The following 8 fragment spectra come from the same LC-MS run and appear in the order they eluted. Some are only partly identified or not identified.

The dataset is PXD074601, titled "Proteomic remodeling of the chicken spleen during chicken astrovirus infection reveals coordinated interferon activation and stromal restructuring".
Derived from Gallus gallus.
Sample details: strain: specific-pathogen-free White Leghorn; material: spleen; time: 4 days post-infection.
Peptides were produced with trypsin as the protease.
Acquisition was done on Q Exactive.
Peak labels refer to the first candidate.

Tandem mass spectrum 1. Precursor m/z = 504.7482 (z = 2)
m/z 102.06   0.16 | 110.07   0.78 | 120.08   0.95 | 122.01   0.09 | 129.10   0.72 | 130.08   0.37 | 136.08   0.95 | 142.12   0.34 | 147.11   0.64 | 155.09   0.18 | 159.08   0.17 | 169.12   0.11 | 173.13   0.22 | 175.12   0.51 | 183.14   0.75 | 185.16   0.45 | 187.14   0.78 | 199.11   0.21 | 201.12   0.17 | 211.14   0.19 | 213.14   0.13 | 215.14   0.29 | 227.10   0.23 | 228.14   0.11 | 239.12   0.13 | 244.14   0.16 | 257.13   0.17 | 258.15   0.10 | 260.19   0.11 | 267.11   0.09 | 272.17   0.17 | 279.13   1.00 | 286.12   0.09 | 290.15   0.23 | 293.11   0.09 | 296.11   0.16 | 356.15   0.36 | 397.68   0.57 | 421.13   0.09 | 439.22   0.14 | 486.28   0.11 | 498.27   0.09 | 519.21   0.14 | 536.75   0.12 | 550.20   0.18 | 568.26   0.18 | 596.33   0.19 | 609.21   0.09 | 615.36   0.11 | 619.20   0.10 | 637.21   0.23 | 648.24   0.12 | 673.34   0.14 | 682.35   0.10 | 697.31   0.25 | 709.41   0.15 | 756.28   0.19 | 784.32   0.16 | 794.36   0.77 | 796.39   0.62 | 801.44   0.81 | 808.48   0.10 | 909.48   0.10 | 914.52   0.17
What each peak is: 147.11 is y(1) +K; 439.22 is y(3) +YE; 568.26 is y(4) +E; 697.31 is y(5) +E; 794.36 is y(6) +P; 397.68 is y(6)²⁺; 215.14 is b(2) +IT; 258.15 is y(2)-H2O; 519.21 is int(PEEY); 102.06 is E immonium; 136.08 is Y immonium
Peptide: ITPEEYEK (85%); something else (15%)
Modified residues: none
Molecular formula: C45H69N9O17
Bond coverage: 5 of 7
Organism: Gallus gallus

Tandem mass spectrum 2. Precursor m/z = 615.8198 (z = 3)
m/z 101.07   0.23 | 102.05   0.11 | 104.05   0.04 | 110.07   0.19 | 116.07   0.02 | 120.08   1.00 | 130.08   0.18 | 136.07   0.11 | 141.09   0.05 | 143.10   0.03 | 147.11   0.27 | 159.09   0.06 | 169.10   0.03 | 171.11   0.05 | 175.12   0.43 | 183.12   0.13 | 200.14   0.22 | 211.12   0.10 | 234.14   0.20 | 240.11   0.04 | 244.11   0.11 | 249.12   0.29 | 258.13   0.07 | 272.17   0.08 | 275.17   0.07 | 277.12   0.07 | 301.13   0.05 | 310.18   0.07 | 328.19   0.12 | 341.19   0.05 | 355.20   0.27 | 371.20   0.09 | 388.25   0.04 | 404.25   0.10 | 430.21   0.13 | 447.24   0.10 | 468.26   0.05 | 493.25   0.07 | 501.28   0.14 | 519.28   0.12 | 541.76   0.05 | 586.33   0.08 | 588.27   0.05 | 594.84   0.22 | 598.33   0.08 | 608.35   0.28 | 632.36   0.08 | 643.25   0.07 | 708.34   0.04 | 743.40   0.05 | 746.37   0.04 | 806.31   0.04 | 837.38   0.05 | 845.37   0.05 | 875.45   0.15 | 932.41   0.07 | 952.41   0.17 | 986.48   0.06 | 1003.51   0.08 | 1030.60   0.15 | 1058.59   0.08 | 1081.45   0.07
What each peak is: no ion series assigned
Peptide: unassigned
Part of the spectrum fits: LNQDQLDAVSK (2+, m/z 615.82): 234.14 is y(2); 404.25 is y(4); 519.28 is y(5); 632.36 is y(6); 875.45 is y(8); 1003.51 is y(9)

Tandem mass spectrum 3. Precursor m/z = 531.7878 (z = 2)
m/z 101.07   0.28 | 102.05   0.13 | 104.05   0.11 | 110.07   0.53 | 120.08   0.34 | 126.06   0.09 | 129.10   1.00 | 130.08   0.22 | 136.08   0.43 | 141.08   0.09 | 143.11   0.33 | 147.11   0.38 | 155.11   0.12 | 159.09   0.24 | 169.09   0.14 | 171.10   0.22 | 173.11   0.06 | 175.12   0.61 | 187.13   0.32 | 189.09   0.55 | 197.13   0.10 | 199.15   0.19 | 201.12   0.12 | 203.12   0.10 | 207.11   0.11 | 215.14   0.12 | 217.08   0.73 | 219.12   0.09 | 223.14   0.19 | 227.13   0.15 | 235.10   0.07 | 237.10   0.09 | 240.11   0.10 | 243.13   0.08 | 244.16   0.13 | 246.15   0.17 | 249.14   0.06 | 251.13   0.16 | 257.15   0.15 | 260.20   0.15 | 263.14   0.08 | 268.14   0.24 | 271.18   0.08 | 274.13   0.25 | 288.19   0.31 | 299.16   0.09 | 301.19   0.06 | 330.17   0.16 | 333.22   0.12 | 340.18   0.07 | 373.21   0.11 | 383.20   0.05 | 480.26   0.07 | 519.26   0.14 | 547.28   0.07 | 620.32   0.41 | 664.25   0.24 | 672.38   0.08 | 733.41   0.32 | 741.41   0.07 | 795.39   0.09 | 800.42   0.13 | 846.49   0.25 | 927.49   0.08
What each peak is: 147.11 is y(1) +K; 333.22 is y(3) +SV; 620.32 is y(6) +TGE; 733.41 is y(7) +L; 846.49 is y(8) +L; 217.08 is b(2) +SE; 330.17 is b(3) +L; 189.09 is a(2); 102.05 is E immonium
Peptide: SELLTGESVK (80%); something else (20%)

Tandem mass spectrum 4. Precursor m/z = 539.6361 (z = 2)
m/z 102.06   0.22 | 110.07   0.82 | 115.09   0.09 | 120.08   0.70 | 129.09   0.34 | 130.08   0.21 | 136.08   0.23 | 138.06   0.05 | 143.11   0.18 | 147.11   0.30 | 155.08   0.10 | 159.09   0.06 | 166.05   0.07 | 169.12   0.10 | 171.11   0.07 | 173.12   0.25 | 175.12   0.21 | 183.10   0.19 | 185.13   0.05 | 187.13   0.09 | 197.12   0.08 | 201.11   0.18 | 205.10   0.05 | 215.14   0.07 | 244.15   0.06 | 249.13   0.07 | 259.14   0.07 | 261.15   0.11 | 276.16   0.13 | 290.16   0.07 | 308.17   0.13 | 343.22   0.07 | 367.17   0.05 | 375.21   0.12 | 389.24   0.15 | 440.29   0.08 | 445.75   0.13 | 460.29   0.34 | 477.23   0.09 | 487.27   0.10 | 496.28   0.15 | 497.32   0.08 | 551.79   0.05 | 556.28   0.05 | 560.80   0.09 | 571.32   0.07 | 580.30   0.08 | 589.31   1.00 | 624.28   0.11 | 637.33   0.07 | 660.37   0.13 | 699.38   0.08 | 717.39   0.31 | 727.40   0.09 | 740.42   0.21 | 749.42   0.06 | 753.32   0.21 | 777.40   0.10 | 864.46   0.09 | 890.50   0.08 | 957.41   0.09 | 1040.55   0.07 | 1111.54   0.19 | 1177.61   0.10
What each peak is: no ion series assigned
Peptide: unknown
Part of the spectrum fits: AASHQEEFGAEALTR (3+, m/z 539.59): 367.17 is b(4); 460.29 is y(4); 624.28 is b(6); 660.37 is y(6); 717.39 is y(7); 753.32 is b(7); 864.46 is y(8); 957.41 is b(9)

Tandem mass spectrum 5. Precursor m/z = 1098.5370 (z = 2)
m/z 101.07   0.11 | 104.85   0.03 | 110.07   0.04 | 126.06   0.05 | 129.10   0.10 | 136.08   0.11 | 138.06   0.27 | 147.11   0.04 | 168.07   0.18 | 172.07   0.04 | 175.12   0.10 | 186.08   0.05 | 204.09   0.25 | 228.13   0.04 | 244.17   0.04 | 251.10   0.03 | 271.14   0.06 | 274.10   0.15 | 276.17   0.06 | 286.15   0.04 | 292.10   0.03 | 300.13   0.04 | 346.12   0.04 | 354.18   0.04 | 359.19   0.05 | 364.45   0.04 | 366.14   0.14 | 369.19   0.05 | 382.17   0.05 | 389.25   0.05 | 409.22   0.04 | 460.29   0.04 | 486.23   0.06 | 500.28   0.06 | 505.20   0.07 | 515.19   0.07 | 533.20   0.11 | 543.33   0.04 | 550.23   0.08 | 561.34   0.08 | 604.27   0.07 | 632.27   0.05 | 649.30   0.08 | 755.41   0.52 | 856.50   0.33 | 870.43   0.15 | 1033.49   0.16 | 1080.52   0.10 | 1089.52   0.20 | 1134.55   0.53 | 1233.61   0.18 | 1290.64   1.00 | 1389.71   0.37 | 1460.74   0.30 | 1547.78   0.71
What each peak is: no ion series assigned
Peptide: none found

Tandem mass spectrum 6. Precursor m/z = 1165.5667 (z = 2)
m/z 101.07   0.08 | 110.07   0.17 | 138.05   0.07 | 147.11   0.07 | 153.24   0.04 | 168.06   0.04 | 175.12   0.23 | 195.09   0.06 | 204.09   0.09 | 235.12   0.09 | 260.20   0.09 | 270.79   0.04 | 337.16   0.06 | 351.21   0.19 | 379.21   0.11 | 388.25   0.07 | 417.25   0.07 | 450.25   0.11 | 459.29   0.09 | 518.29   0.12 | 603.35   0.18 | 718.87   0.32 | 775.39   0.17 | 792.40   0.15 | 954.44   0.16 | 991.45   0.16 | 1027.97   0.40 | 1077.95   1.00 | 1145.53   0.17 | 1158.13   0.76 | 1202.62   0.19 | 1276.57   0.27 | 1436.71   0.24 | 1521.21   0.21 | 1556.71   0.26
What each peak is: no ion series assigned
Peptide: not identified

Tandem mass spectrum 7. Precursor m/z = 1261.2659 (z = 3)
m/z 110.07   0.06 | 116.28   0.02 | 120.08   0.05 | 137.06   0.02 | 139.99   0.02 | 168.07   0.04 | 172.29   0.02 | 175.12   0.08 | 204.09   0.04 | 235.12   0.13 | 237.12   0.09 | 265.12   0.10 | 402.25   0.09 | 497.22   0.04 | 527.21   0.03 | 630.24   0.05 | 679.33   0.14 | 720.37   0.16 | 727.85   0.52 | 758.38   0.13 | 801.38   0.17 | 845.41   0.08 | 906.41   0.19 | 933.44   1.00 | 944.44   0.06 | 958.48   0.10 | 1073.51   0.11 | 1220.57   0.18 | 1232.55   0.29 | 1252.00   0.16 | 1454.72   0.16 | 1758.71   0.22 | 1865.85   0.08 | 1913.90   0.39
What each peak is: no ion series assigned
Peptide: no reliable match

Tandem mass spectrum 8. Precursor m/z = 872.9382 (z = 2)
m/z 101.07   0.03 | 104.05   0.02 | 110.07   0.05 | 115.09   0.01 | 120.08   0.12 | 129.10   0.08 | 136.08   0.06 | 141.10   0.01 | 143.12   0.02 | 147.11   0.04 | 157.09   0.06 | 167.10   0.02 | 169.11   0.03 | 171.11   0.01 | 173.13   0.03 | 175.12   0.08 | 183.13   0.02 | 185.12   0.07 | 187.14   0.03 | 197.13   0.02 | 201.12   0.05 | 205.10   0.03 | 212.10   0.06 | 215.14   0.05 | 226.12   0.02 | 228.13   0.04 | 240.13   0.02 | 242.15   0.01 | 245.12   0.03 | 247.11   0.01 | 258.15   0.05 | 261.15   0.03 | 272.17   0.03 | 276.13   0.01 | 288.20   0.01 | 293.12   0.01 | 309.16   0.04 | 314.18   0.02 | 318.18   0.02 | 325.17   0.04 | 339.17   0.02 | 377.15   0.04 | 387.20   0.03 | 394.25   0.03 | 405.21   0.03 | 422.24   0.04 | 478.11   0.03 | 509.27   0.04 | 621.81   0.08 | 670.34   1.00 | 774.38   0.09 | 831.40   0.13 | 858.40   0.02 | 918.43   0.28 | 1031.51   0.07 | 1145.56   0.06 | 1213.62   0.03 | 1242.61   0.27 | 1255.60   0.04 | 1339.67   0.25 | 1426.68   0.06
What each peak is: no ion series assigned
Peptide: unidentified